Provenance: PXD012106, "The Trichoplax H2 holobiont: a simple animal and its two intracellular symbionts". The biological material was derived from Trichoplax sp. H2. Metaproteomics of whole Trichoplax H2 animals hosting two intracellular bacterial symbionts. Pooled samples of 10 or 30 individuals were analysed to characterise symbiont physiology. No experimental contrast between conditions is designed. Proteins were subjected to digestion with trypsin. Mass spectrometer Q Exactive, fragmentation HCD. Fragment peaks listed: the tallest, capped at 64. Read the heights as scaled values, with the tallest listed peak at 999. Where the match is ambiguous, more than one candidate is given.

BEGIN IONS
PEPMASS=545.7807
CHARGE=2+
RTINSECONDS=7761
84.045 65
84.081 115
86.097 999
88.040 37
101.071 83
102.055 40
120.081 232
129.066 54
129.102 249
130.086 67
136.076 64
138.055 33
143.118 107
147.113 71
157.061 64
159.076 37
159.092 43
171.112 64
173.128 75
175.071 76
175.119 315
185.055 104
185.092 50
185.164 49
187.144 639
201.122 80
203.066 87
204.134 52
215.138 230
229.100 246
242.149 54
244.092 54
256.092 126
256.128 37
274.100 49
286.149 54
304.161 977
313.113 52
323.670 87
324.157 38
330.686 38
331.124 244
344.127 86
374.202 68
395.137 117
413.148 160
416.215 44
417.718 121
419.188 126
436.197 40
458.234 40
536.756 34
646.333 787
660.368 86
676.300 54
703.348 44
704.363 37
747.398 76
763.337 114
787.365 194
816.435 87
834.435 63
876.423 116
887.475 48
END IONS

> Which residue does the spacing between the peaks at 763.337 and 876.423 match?
The distance between the peaks is 113.086, which fits the residue mass of leucine or isoleucine (L/I), 113.084.

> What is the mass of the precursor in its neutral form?
1089.547 Da. Working: subtract the proton mass 1.00728 from the m/z, then multiply by 2.

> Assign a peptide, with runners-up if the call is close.
TIISGWNDGK (secure, 99%)

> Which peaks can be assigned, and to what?
84.081 immonium K-NH3
86.097 immonium L/I
88.040 immonium D
129.102 y1-H2O
130.086 y1-NH3
147.113 y1
159.092 immonium W
187.144 a2
204.134 y2
215.138 b2
676.300 y6
763.337 y7
876.423 y8

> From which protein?
Cilia- and flagella-associated protein 52 (TRIADDRAFT_53754, B3RQ27, Trichoplax adhaerens), residues 390 to 399.

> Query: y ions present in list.
y1, y2, y6, y7 and y8.

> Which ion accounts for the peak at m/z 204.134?
That peak, m/z 204.134, is y2: the last 2 residues (GK), charge 1+.